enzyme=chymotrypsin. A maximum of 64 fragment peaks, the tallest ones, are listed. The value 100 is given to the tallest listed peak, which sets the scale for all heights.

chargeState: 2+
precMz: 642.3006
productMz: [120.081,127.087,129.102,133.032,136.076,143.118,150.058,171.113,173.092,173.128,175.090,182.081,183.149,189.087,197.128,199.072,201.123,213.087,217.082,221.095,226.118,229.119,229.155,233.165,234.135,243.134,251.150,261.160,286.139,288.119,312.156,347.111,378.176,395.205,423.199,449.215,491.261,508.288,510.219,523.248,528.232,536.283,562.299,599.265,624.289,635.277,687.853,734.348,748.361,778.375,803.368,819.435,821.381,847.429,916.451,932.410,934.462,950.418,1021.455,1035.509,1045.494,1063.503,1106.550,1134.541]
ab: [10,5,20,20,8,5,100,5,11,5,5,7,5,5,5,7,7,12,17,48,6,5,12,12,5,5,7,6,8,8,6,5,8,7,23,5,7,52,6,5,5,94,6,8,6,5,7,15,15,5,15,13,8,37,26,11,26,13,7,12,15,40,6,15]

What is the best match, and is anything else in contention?
  IGDLHPDVSEAM | 98%

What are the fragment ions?
a2 = 143.12; y1 = 150.06; b2 = 171.11; int SE-CO = 189.09; int SE-H2O = 199.07; int DL-CO = 201.12; int PD = 213.09; int SE = 217.08; y2 = 221.10; int DL = 229.12; int LH = 251.15; b3 = 286.14; int SEA = 288.12; int PDV = 312.16; int GDLH = 423.20; int HPDV = 449.22; a5 = 508.29; b10-H2O++ = 523.25; int PDVSE = 528.23; b5 = 536.28; int PDVSEA = 599.27; b7 = 748.36; a8 = 819.44; b8 = 847.43; b9-H2O = 916.45; b9 = 934.46; a10 = 1035.51; b10-H2O = 1045.49; b10 = 1063.50; a11 = 1106.55; b11 = 1134.54